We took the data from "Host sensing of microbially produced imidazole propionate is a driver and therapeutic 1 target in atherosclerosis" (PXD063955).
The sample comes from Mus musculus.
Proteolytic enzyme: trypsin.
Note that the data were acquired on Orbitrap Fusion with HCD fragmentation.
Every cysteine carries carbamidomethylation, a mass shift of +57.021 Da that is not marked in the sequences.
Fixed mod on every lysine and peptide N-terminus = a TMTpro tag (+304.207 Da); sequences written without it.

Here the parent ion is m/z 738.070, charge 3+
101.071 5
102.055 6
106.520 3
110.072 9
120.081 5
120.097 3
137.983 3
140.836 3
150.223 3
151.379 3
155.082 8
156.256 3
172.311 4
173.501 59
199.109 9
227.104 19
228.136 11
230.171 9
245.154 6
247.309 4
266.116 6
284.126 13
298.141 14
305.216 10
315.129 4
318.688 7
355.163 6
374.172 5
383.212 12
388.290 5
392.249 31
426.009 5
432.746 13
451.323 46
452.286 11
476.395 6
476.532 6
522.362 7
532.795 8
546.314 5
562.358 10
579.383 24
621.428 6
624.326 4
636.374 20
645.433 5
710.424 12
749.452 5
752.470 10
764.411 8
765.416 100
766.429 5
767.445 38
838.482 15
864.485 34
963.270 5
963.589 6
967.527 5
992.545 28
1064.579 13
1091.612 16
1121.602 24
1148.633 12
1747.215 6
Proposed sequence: SPFEVQVGPEAGMQK
Chance of being right: 99%
Formula: C86[13C]14H160N20[15N]4O29S; Monoisotopic mass: 2211.1855 Da; Explained intensity: 69%; Cleavages seen: 13 of 14; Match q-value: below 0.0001; Residues the ladder does not order: P2-F3
Peak identities:
b4 765.416
y1 451.323
y4 767.445
b5 864.485
b1 392.249
b6 992.545
y2 579.383
y8 1121.602
b3 636.374
PE internal 227.104
b7 1091.612
y5 838.482
PEA internal 298.141
GPE internal 284.126
y7 1064.579
y3 710.424
b8 1148.633
VQ internal 228.136
y2-NH3 562.358
intact tag 305.216
PE-CO internal 199.109
y7^2+ 532.795
GP internal 155.082
GPE-H2O internal 266.116
GPEA internal 355.163
immonium E 102.055
immonium Q 101.071
immonium F 120.081
y6 967.527
PFE internal 374.172